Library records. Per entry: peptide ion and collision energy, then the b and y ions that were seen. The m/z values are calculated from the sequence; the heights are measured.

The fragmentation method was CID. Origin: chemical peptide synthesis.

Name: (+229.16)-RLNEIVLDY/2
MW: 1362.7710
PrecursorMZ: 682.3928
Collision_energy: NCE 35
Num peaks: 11
297.108 2 y2
371.724 6 b4²⁺
428.266 7 b5²⁺
477.800 18 b6²⁺
534.342 17 b7²⁺
591.856 100 b8²⁺
742.441 2 b4
855.525 4 b5
954.593 8 b6
1067.677 4 b7
1182.704 1 b8

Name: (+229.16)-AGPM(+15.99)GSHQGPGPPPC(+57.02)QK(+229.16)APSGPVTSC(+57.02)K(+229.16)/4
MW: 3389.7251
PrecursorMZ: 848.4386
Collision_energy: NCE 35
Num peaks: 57
301.207 2 b1
358.229 2 b2
376.276 2 y1
442.218 11 b7²⁺
460.757 2 y6²⁺
506.248 29 b8²⁺
534.758 38 b9²⁺
536.306 9 y2
581.310 7 y9²⁺
583.285 4 b10²⁺
602.317 2 b4
611.795 24 b11²⁺
623.338 7 y3
659.338 9 b5
660.322 13 b12²⁺
691.373 11 y15³⁺
720.368 7 b17³⁺
724.386 96 y4
742.731 4 y17³⁺
744.047 40 b18³⁺
746.370 11 b6
775.082 40 y18³⁺
776.398 33 b19³⁺
794.089 22 y19³⁺
795.458 22 y11²⁺
805.409 2 b20³⁺
823.455 7 y5
824.416 9 b21³⁺
837.390 11 b15²⁺
859.487 4 y12²⁺
882.461 9 y21³⁺
883.429 33 b7
889.789 4 b23³⁺
911.472 4 y22³⁺
920.507 7 y6
923.472 4 b24³⁺
930.479 2 y23³⁺
939.503 2 y13²⁺
977.529 7 y7
979.491 4 y24³⁺
988.029 13 y14²⁺
1005.826 4 b26³⁺
1011.488 7 b8
1030.849 4 y26³⁺
1036.555 53 y15²⁺
1064.561 2 y8
1068.509 11 b9
1080.048 13 b17²⁺
1085.082 87 y16²⁺
1113.592 24 y17²⁺
1115.567 7 b18²⁺
1161.614 60 y9
1164.093 24 b19²⁺
1190.630 100 y19²⁺
1222.584 7 b11
1232.651 7 y10
1254.659 9 y20²⁺

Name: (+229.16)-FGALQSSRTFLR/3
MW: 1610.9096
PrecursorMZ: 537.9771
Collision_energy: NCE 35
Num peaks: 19
175.119 14 y1
288.203 3 y2
346.714 2 y5²⁺
377.239 7 b1
390.230 5 y6²⁺
434.260 9 b2
435.271 9 y3
497.775 5 y8²⁺
505.297 60 b3
554.317 7 y9²⁺
589.836 15 y10²⁺
618.381 63 b4
662.864 69 b10²⁺
692.420 28 y5
719.406 100 b11²⁺
746.440 14 b5
779.452 1 y6
833.472 3 b6
920.504 3 b7

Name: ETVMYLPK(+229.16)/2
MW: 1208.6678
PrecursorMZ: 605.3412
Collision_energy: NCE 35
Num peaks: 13
330.166 4 b3
376.276 10 y1
461.206 4 b4
473.328 100 y2
490.296 6 y6²⁺
540.820 2 y7²⁺
586.413 29 y3
624.270 6 b5
737.354 38 b6
749.476 18 y4
834.407 1 b7
880.516 9 y5
979.585 1 y6

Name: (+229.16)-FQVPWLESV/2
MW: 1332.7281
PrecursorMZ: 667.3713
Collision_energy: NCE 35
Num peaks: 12
205.118 8 y2
334.161 9 y3
447.245 7 y4
505.297 5 b2
604.366 100 b3
701.418 1 b4
730.377 72 y6
829.445 2 y7
887.498 25 b5
957.504 1 y8
1000.582 34 b6
1129.624 30 b7

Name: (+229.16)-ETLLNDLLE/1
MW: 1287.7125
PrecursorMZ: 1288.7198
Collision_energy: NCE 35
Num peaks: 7
460.260 6 b2
573.345 14 b3
686.429 19 b4
800.472 15 b5
915.498 100 b6
1028.583 66 b7
1141.667 63 b8

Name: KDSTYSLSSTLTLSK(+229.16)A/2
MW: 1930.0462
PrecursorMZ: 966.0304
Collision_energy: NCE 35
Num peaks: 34
432.209 14 b4
447.313 11 y2
534.345 30 y3
535.754 6 b10²⁺
568.840 1 y9²⁺
592.296 1 b11²⁺
595.272 19 b5
625.382 3 y10²⁺
642.820 3 b12²⁺
647.429 26 y4
668.898 4 y11²⁺
682.304 29 b6
742.878 6 b14²⁺
748.477 44 y5
750.430 9 y12²⁺
795.388 100 b7
800.953 13 y13²⁺
844.469 7 y14²⁺
861.561 30 y6
882.420 36 b8
901.983 11 y15²⁺
921.507 79 b15²⁺
969.452 3 b9
1049.640 29 y8
1070.500 16 b10
1136.672 53 y9
1183.584 21 b11
1249.756 17 y10
1284.632 17 b12
1336.788 23 y11
1397.716 7 b13
1484.748 9 b14
1499.852 13 y12
1687.932 1 y14

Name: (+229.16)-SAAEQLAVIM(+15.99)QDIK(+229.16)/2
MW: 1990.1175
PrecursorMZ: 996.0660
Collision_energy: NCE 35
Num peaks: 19
376.276 50 y1
459.276 10 b3
489.360 90 y2
588.319 30 b4
604.387 20 y3
716.378 50 b5
732.445 20 y4
829.462 70 b6
879.481 30 y5
900.499 100 b7
999.567 50 b8
1091.633 30 y7
1112.651 60 b9
1162.670 30 y8
1259.687 10 b10
1275.754 20 y9
1403.813 10 y10
1502.772 40 b12
1615.856 20 b13